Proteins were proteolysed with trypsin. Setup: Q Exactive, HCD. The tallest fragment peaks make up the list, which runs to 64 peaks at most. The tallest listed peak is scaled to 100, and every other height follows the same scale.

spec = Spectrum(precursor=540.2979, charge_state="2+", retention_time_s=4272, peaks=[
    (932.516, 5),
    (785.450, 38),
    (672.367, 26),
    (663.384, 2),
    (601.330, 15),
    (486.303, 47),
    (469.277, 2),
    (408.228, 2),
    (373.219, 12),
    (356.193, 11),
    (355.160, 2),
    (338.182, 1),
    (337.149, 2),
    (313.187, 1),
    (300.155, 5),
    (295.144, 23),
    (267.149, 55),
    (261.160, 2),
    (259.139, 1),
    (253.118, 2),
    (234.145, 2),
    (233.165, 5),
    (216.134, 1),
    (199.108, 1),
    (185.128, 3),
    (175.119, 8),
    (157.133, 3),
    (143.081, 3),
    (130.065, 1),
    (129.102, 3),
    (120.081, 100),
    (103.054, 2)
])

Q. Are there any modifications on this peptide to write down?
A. Modifications to report: none.

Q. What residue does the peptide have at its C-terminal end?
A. Arginine (R).

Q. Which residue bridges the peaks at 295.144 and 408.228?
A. The peaks are 113.084 apart, matching leucine or isoleucine (L/I) with residue mass 113.084.

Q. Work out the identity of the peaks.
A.
y(1) +R 175.12
y(3) +PT 373.22
y(4) +L 486.30
y(5) +D 601.33
y(6) +A 672.37
y(7) +L 785.45
y(8) +F 932.52
b(2) +FF 295.14
b(3) +L 408.23
y(2)-17 259.14
y(3)-17 356.19
y(4)-17 469.28
a(2) 267.15
internal LA-28 157.13
internal LA 185.13
internal PT 199.11
internal FL-28 233.17
internal FL 261.16
internal LAD 300.16
imm F 120.08

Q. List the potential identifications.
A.
1. FFLADLPTR - 0.99

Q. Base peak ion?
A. m/z: 120.081 | Ion: imm F | Description: the immonium ion of phenylalanine

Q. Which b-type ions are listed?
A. b2 and b3.

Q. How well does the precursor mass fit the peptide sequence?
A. The mass error is +0.1 ppm, as the calculated m/z is 540.2978.

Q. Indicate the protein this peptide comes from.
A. Probable RNA-binding protein CG14230 (CG14230, Q9VWD4), residues 6 to 14.